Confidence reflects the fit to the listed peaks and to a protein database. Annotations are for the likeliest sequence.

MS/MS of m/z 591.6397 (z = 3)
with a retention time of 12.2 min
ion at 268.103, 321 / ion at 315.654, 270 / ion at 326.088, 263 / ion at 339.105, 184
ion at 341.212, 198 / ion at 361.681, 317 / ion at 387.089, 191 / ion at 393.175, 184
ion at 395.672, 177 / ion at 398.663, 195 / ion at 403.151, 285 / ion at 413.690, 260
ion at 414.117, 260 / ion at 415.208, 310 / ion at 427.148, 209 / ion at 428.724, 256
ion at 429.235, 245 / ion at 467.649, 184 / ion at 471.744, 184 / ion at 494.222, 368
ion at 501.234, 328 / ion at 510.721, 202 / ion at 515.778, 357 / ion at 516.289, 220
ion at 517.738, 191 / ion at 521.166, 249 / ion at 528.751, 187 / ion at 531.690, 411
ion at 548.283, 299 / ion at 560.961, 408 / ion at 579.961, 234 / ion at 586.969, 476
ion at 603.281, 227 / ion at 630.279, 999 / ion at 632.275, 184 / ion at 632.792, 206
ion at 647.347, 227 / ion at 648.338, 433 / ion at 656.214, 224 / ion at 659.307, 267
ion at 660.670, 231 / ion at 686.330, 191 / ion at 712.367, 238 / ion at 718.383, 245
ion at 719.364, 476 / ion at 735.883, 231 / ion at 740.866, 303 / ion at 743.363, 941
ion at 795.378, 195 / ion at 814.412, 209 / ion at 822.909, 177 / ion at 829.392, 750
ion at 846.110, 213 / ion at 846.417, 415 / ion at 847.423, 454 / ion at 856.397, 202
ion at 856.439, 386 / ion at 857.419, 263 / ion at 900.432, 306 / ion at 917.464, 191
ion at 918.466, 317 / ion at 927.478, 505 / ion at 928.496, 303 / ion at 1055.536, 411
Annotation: y5 = 647.347 | y6 = 718.383 | y7 = 846.417 | y8 = 917.464 | y9 2+ = 515.778 | y14 2+ = 822.909 | b4 = 501.234 | b5 = 630.279 | b6 = 743.363 | b7 = 856.439 | b7 2+ = 428.724 | b8 = 927.478 | b9 = 1055.536 | y5-NH3 2+ = 315.654 | y7-NH3 = 829.392 | y7-NH3 2+ = 415.208 | y8-NH3 = 900.432 | y14-NH3 2+ = 814.412 | b13-NH3 2+ = 740.866
Candidate sequences:
1. (cam)-ASREEILAQAKENEK - very weak
2. ASRE(cam)EILAQAKENEK - very weak
3. ASREE(cam)ILAQAKENEK - very weak
The fragments leave the site open.
Precursor neutral mass: 1771.897 Da

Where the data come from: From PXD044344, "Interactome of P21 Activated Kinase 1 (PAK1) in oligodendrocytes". The origin of the sample is Rattus norvegicus. The sample: material: primary oligodendrocyte culture cells; treatment: anti-PAK1 immunoprecipitation; time: 4 days in vitro; extract: PAK1 immunoprecipitate, in-gel trypsin digest. The protein sample was treated with trypsin for digestion. Tandem mass spectra were obtained on timsTOF Pro.